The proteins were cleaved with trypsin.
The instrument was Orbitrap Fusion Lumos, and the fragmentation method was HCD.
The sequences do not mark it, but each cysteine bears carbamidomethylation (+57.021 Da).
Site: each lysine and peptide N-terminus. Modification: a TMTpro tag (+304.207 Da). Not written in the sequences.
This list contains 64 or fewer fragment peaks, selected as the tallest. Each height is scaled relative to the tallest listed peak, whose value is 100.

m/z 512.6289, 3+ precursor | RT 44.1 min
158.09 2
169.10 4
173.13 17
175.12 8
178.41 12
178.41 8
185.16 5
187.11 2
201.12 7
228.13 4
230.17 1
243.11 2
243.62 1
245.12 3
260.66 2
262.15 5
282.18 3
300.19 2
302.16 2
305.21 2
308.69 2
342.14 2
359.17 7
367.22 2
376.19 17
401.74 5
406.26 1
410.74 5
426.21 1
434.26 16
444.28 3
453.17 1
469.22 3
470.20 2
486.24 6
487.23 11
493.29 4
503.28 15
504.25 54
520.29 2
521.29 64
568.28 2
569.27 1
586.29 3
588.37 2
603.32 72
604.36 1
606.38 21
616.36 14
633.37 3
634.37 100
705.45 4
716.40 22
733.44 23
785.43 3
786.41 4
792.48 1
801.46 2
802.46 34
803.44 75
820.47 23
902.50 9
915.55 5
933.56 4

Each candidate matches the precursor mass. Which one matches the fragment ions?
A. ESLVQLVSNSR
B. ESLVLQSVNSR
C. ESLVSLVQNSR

Candidate C.

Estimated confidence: 99%
Annotation:
- 158.09: y1-NH3
- 169.10: VS-H2O internal
- 173.13: SL-CO internal
- 175.12: y1
- 187.11: VS internal
- 201.12: SL internal
- 228.13: VQ internal
- 243.11: QN internal
- 243.62: y4-H2O++
- 245.12: y2-NH3
- 262.15: y2
- 282.18: SLV-H2O internal
- 300.19: SLV internal
- 302.16: y5++
- 305.21: whole tag
- 359.17: y3-NH3
- 376.19: y3
- 406.26: a1
- 434.26: b1
- 486.24: y4-H2O
- 487.23: y4-NH3
- 493.29: a2
- 503.28: b2-H2O
- 504.25: y4
- 521.29: b2
- 586.29: y5-NH3
- 603.32: y5
- 606.38: a3
- 616.36: b3-H2O
- 634.37: b3
- 705.45: a4
- 716.40: y6
- 733.44: b4
- 785.43: y7-H2O
- 786.41: y7-NH3
- 792.48: a5
- 802.46: b5-H2O
- 803.44: y7
- 820.47: b5
- 902.50: y8
- 915.55: b6-H2O
- 933.56: b6